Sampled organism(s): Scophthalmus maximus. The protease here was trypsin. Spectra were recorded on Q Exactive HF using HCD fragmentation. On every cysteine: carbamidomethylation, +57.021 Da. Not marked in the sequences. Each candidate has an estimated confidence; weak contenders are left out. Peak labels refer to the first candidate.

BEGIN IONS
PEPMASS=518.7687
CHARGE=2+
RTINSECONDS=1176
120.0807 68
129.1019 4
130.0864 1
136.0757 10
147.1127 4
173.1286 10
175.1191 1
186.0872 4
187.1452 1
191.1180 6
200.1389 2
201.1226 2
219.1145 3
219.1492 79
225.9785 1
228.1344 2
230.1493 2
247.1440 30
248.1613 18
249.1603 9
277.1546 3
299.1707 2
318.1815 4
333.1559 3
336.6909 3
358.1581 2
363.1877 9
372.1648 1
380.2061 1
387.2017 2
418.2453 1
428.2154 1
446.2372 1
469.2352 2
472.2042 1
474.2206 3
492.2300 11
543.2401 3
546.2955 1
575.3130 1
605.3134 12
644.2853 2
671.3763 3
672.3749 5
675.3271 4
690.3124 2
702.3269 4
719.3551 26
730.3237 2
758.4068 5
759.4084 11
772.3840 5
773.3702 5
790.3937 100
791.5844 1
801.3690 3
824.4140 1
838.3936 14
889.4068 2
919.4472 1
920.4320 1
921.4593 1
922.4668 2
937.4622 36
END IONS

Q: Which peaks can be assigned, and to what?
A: y1 +K = 147.1127 | y2 +T = 248.1613 | y3 +D = 363.1877 | y4 +E = 492.2300 | y5 +L = 605.3134 | y6 +N = 719.3551 | y7 +A = 790.3937 | y8 +F = 937.4622 | y8²⁺ = 469.2352 | b2 +VF = 247.1440 | b3 +A = 318.1815 | y1-H2O = 129.1019 | y1-NH3 = 130.0864 | y2-H2O = 230.1493 | y4-H2O = 474.2206 | y6-NH3 = 702.3269 | y7-H2O = 772.3840 | y7-NH3 = 773.3702 | y8-H2O = 919.4472 | y8-NH3 = 920.4320 | a2 = 219.1492 | int AN = 186.0872 | int FA-CO = 191.1180 | int NL-CO = 200.1389 | int FA = 219.1145 | int NL = 228.1344 | int ANL = 299.1707 | int FAN = 333.1559 | int LED = 358.1581 | int ANLE = 428.2154 | int FANL = 446.2372 | int NLED = 472.2042 | Imm-F = 120.0807

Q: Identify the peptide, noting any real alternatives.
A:
1. VFANLEDTK	99%